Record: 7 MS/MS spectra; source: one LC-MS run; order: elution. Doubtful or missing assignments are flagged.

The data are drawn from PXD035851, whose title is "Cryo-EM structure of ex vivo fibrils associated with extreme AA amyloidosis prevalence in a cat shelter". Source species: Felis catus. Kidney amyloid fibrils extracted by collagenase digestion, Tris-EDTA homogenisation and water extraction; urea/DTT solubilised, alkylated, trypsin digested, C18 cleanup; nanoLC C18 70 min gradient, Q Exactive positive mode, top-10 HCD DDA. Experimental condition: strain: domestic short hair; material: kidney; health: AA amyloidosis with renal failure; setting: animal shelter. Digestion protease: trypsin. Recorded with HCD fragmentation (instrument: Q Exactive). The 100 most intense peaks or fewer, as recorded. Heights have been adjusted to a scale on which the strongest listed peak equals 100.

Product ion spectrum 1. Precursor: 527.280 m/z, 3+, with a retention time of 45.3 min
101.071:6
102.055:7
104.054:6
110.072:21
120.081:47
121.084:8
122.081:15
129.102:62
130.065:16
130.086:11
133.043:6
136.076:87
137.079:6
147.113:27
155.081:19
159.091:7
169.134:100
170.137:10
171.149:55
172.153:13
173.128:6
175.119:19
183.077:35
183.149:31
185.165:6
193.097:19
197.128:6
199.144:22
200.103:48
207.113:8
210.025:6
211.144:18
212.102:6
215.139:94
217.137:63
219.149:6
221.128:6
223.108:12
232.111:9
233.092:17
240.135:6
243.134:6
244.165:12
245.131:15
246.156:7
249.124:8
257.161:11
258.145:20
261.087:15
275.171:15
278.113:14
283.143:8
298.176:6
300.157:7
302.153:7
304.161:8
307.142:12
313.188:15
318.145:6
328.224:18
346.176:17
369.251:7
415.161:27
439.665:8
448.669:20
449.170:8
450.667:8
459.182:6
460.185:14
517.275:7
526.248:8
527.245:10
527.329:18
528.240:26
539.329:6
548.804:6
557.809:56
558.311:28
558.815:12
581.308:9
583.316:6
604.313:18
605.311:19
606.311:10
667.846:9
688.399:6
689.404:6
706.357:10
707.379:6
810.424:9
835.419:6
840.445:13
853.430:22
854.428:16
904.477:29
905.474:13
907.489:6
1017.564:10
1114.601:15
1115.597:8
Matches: {"LMGYPLSEGKLDQK via the M+1 peak": "99%"}
Neutral mass: 1578.818 Da (M+1 peak)
Peak labels:
147.113	y1
275.171	y2
688.399	y6
904.477	y8
1017.564	y9
1114.601	y10
557.809	y10^2+
667.846	y12^2+
245.131	b2
302.153	b3
129.102	y1-H2O
130.086	y1-NH3
257.161	y2-H2O
258.145	y2-NH3
548.804	y10-H2O^2+
217.137	a2
298.176	internal PLS
318.145	internal GYP
101.071	immonium Q
102.055	immonium E
104.054	immonium M
136.076	immonium Y
137.079	immonium Y iso1
558.311	y10^2+ iso1
558.815	y10^2+ iso2
689.404	y6 iso1
905.474	y8 iso1
1115.597	y10 iso1

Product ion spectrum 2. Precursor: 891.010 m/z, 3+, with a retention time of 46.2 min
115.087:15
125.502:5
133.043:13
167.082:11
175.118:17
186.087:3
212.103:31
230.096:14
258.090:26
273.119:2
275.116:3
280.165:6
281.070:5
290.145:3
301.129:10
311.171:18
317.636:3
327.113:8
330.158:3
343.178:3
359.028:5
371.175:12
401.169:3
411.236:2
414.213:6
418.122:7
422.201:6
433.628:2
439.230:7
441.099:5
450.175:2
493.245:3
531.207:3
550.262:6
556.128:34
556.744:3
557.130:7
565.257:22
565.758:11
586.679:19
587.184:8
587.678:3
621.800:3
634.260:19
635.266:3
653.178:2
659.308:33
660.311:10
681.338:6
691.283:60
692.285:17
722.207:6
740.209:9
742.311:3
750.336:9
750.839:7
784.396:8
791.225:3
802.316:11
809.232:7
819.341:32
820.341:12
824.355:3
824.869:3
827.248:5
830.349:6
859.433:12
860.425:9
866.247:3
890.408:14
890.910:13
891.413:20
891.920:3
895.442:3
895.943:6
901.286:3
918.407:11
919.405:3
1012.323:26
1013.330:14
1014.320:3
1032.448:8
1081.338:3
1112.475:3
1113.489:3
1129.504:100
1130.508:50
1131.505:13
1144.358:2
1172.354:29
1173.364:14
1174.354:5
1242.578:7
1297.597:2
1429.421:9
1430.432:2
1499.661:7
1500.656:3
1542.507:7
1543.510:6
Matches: {"C(+39.99)HC(+57.02)DPSSGQC(+57.02)PC(+57.02)LPNVQGPSC(+57.02)DR": "75%"}
Neutral mass: 2670.008 Da
Peak labels:
175.118	y1
290.145	y2
450.175	y3
634.260	y5
317.636	y5^2+
691.283	y6
819.341	y7
918.407	y8
1032.448	y9
1129.504	y10
565.257	y10^2+
1242.578	y11
621.800	y11^2+
1499.661	y13
750.336	y13^2+
830.349	y14^2+
281.070	b2
441.099	b3
556.128	b4
653.178	b5
740.209	b6
827.248	b7
1012.323	b9
1172.354	b10
586.679	b10^2+
1429.421	b12
1542.507	b13
273.119	y2-NH3
802.316	y7-NH3
401.169	y7-H2O^2+
1112.475	y10-NH3
556.744	y10-NH3^2+
722.207	b6-H2O
809.232	b7-H2O
866.247	b8-H2O
433.628	b8-H2O^2+
1144.358	a10
186.087	internal GQ
212.103	internal PN
230.096	internal C(+57.02)P-CO
258.090	internal C(+57.02)P
311.171	internal PNV
371.175	internal PC(+57.02)L
418.122	internal C(+57.02)PC(+57.02)
439.230	internal PNVQ
531.207	internal C(+57.02)PC(+57.02)L
681.338	internal PC(+57.02)LPNV
133.043	immonium C(cam)
557.130	b4 iso1
565.758	y10^2+ iso1
587.184	b10^2+ iso1
635.266	y5 iso1
692.285	y6 iso1
750.839	y13^2+ iso1
820.341	y7 iso1
919.405	y8 iso1
1013.330	b9 iso1
1130.508	y10 iso1
1131.505	y10 iso2
1173.364	b10 iso1
1430.432	b12 iso1
1500.656	y13 iso1
1543.510	b13 iso1

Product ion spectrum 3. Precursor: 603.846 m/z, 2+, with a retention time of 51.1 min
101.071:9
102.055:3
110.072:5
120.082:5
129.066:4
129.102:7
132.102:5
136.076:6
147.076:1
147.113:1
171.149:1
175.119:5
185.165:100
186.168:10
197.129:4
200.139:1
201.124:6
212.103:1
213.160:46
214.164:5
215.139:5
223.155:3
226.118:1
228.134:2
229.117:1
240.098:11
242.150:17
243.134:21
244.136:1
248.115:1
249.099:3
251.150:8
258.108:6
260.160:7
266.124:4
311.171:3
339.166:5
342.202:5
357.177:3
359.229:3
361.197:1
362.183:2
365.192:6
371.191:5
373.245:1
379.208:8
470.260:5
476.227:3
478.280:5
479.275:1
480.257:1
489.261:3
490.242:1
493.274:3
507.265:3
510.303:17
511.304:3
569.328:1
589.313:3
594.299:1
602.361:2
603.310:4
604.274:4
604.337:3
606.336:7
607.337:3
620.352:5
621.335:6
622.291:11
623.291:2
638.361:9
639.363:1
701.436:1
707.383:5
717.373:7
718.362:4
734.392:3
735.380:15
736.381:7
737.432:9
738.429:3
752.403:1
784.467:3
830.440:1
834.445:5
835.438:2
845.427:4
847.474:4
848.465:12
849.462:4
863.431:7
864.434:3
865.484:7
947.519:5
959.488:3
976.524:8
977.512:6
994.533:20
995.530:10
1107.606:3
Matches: {"VLEQVQHIQL": "99%"}
Neutral mass: 1205.677 Da | Peptide ends: one end was not made by the enzyme
Peak labels:
132.102	y1
260.160	y2
373.245	y3
510.303	y4
638.361	y5
737.432	y6
865.484	y7
994.533	y8
1107.606	y9
213.160	b2
342.202	b3
470.260	b4
569.328	b5
834.445	b7
242.150	y2-H2O
243.134	y2-NH3
493.274	y4-NH3
621.335	y5-NH3
311.171	y5-NH3^2+
848.465	y7-NH3
976.524	y8-H2O
977.512	y8-NH3
489.261	y8-NH3^2+
185.165	a2
200.139	internal QV-CO
223.155	internal HI-CO
228.134	internal QV
240.098	internal EQ-H2O
251.150	internal HI
258.108	internal EQ
266.124	internal QH
339.166	internal EQV-H2O
357.177	internal EQV
365.192	internal VQH
371.191	internal LEQ
379.208	internal QHI
478.280	internal VQHI
507.265	internal QHIQ
101.071	immonium Q
102.055	immonium E
110.072	immonium H
186.168	a2 iso1
214.164	b2 iso1
244.136	y2-NH3 iso1
511.304	y4 iso1
639.363	y5 iso1
738.429	y6 iso1
849.462	y7-NH3 iso1
995.530	y8 iso1

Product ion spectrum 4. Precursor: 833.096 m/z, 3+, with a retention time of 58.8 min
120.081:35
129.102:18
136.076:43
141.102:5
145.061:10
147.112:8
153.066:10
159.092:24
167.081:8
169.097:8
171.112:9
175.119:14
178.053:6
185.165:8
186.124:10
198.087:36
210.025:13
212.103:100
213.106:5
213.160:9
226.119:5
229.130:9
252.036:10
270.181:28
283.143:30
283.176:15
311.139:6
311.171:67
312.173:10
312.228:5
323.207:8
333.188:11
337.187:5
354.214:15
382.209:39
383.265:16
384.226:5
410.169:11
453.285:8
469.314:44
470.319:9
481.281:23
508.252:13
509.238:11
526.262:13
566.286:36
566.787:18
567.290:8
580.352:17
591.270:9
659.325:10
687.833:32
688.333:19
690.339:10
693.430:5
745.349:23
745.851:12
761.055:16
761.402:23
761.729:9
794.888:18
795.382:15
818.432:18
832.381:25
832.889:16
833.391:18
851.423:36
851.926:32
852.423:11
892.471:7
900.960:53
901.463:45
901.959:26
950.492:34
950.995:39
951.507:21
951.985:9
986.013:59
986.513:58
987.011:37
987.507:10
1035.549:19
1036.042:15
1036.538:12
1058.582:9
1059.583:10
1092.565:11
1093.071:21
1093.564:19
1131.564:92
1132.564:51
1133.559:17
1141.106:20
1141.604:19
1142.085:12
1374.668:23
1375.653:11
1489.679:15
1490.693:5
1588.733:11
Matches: {"GSAPNVAVVIVDGWPTDKVEEASR via the M+1 peak": "99%"}
Neutral mass: 2496.266 Da (M+1 peak)
Peak labels:
175.119	y1
333.188	y3
591.270	y5
690.339	y6
818.432	y7
1131.564	y10
566.286	y10^2+
659.325	y11^2+
1374.668	y12
687.833	y12^2+
1489.679	y13
745.349	y13^2+
794.888	y14^2+
851.423	y15^2+
900.960	y16^2+
950.492	y17^2+
986.013	y18^2+
1035.549	y19^2+
1092.565	y20^2+
1141.106	y21^2+
145.061	b2
526.262	b6
198.087	b3-H2O
410.169	b5-NH3
508.252	b6-H2O
509.238	b6-NH3
141.102	internal AP-CO
169.097	internal AP
171.112	internal VA
185.165	internal VI-CO
212.103	internal PN
213.160	internal VI
270.181	internal VAV
311.171	internal PNV
312.228	internal VVI
382.209	internal APNV
383.265	internal AVVI
384.226	internal NVAV
159.092	immonium W
213.106	internal PN iso1
312.173	internal PNV iso1
566.787	y10^2+ iso1
567.290	y10^2+ iso2
688.333	y12^2+ iso1
745.851	y13^2+ iso1
795.382	y14^2+ iso1
851.926	y15^2+ iso1
852.423	y15^2+ iso2
901.463	y16^2+ iso1
901.959	y16^2+ iso2
950.995	y17^2+ iso1
986.513	y18^2+ iso1
987.011	y18^2+ iso2
987.507	y18^2+ iso3
1093.071	y20^2+ iso1
1093.564	y20^2+ iso2
1132.564	y10 iso1
1133.559	y10 iso2
1141.604	y21^2+ iso1
1490.693	y13 iso1

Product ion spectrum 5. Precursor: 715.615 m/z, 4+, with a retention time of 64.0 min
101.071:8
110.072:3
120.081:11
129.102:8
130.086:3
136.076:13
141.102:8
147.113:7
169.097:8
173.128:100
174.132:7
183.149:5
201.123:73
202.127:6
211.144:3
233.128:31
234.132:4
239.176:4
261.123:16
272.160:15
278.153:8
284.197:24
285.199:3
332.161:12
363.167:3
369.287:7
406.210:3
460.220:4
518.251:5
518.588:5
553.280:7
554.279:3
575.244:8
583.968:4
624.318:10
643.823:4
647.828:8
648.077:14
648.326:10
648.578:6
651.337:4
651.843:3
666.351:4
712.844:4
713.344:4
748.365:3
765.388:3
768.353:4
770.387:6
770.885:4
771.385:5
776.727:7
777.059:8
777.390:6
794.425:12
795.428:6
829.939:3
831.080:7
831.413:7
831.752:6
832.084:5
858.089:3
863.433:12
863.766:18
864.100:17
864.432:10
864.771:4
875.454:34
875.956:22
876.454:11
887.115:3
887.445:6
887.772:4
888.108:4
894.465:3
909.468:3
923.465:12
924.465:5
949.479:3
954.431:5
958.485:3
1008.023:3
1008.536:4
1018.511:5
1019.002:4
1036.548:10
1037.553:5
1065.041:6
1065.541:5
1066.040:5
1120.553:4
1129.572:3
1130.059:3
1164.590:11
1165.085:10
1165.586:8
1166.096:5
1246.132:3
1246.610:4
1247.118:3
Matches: {"SLAPYAQDVQEKLN(+0.98)HQLEGLAFQMK": "85%", "SLAPYAQDVQEKLNHQ(+0.98)LEGLAFQMK": "5%"}
Too few site-determining ions to place the modification firmly.
Neutral mass: 2858.431 Da
Peak labels (top candidate):
147.113	y1
278.153	y2
406.210	y3
553.280	y4
624.318	y5
794.425	y7
923.465	y8
1036.548	y9
651.337	y11^2+
765.388	y13^2+
1065.041	y18^2+
776.727	y20^3+
831.080	y21^3+
863.433	y22^3+
647.828	y22^4+
887.115	y23^3+
201.123	b2
272.160	b3
129.102	y1-H2O
130.086	y1-NH3
261.123	y2-NH3
949.479	y16-NH3^2+
1120.553	y19-NH3^2+
173.128	a2
141.102	internal AP-CO
169.097	internal AP
332.161	internal APY
363.167	internal YAQ
460.220	internal PYAQ
575.244	internal PYAQD
101.071	immonium Q
110.072	immonium H
120.081	immonium F
136.076	immonium Y
174.132	a2 iso1
202.127	b2 iso1
554.279	y4 iso1
648.077	y22^4+ iso1
648.326	y22^4+ iso2
648.578	y22^4+ iso3
651.843	y11^2+ iso1
777.059	y20^3+ iso1
777.390	y20^3+ iso2
795.428	y7 iso1
831.413	y21^3+ iso1
831.752	y21^3+ iso2
832.084	y21^3+ iso3
863.766	y22^3+ iso1
864.100	y22^3+ iso2
864.432	y22^3+ iso3
887.445	y23^3+ iso1
887.772	y23^3+ iso2
888.108	y23^3+ iso3
924.465	y8 iso1
1037.553	y9 iso1
1065.541	y18^2+ iso1
1066.040	y18^2+ iso2

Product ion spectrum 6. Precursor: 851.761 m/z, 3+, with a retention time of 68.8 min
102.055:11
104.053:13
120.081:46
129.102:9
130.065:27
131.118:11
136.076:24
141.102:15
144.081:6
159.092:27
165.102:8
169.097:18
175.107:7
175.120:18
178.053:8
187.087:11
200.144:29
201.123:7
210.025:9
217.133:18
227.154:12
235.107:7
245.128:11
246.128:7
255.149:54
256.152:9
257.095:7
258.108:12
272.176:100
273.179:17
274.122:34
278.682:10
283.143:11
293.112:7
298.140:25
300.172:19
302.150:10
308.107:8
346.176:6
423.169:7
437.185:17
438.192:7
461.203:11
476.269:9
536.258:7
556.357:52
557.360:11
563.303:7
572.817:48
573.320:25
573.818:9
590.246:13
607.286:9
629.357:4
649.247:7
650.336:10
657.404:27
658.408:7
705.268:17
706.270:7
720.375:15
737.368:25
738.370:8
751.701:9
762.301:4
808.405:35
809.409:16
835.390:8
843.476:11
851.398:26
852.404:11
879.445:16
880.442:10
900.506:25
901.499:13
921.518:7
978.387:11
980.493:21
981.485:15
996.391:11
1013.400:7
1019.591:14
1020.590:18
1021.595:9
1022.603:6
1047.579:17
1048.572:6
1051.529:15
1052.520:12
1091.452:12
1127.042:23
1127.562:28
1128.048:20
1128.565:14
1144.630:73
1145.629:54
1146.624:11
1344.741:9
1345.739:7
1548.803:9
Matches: {"WLPAEYEDGFSLPFGWTPGVKR via the M+1 peak": "99%"}
Neutral mass: 2552.261 Da (M+1 peak)
Peak labels:
175.120	y1
556.357	y5
278.682	y5^2+
657.404	y6
843.476	y7
900.506	y8
1047.579	y9
1144.630	y10
572.817	y10^2+
629.357	y11^2+
1344.741	y12
1548.803	y14
1127.042	y20^2+
751.701	y20^3+
300.172	b2
272.176	a2
298.140	internal PAE
302.150	internal PFG
461.203	internal PAEY
590.246	internal PAEYE
705.268	internal PAEYED
102.055	immonium E
120.081	immonium F
136.076	immonium Y
159.092	immonium W
273.179	a2 iso1
557.360	y5 iso1
573.320	y10^2+ iso1
573.818	y10^2+ iso2
658.408	y6 iso1
706.270	internal PAEYED iso1
1145.629	y10 iso1
1146.624	y10 iso2
1345.739	y12 iso1

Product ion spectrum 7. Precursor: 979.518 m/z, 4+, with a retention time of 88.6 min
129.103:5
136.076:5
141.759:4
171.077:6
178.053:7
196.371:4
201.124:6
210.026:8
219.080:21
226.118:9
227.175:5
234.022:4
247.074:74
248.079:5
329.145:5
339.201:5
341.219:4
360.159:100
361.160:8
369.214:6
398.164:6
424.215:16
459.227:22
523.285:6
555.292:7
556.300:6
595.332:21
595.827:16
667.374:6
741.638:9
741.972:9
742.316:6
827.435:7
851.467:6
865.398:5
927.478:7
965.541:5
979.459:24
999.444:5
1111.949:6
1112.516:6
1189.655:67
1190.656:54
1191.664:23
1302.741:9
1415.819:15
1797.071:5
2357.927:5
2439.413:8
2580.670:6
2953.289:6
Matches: {"DMLVPTAVWSGGQDLLADVNDVSILLPQITNLVYNK via the M+3 peak": "75%", "DMLVPTAVWSGGQDLLADVN(+0.98)DVSILLPQITNLVYNK via the M+2 peak": "10%"}
The 1 Da shift has two readings: isotope or deamidation.
Neutral mass: 3914.043 Da (M+3 peak)
Peak labels (top candidate):
424.215	y3
523.285	y4
851.467	y7
1189.655	y10
595.332	y10^2+
1302.741	y11
1415.819	y12
247.074	b2
360.159	b3
459.227	b4
827.435	b8
129.103	y1-H2O
219.080	a2
201.124	internal SI
226.118	internal PQ
227.175	internal LL
329.145	internal DVN
339.201	internal LPQ
369.214	internal VPTA
555.292	internal PTAVW
667.374	internal PQITNL
136.076	immonium Y
248.079	b2 iso1
361.160	b3 iso1
556.300	internal PTAVW iso1
1190.656	y10 iso1
1191.664	y10 iso2